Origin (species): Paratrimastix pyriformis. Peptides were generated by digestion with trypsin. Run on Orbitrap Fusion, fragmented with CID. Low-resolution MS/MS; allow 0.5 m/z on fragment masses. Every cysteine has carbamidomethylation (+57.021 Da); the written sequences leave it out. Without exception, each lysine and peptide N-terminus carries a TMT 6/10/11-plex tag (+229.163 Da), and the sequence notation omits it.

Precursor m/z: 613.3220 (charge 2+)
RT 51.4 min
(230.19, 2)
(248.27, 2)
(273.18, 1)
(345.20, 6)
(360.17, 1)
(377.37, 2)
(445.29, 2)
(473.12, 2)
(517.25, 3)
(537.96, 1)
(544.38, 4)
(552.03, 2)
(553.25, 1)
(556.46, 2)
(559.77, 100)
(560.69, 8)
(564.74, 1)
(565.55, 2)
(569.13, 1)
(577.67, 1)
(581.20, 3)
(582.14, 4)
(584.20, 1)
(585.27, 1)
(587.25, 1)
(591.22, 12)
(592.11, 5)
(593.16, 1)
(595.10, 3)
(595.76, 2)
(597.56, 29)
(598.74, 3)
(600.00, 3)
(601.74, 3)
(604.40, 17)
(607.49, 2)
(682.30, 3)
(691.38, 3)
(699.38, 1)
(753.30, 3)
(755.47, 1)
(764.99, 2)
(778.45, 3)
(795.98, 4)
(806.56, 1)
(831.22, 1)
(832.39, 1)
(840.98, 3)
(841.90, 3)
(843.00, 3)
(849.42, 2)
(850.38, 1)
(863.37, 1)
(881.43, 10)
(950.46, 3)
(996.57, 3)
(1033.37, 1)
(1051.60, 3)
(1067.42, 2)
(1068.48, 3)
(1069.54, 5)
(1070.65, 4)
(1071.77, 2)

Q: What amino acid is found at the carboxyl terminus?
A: Arginine, symbol R.

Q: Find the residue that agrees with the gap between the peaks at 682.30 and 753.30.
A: Delta = 71.00; match: alanine (A) (residue mass 71.04).

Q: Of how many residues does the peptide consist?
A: Peptide length = 9 residues.

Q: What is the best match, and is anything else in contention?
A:
* DQAFSATTR	confident

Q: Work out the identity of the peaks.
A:
mz,ion
345.20,b1
445.29,a2
473.12,b2
517.25,y5-H2O
544.38,b3
604.40,parent-H2O(2+)
682.30,y6
691.38,b4
753.30,y7
778.45,b5
849.42,b6
850.38,b6 13C
881.43,y8
950.46,b7
1051.60,b8

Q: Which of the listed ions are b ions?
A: b1, b2, b3, b4, b5, b6, b7 and b8.

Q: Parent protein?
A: Tyrosyl-tRNA synthetase (PAPYR_3509, A0ABQ8UPR6), residues 133 to 141.

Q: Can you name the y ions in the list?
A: y6, y7 and y8.

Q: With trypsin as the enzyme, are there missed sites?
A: No, none.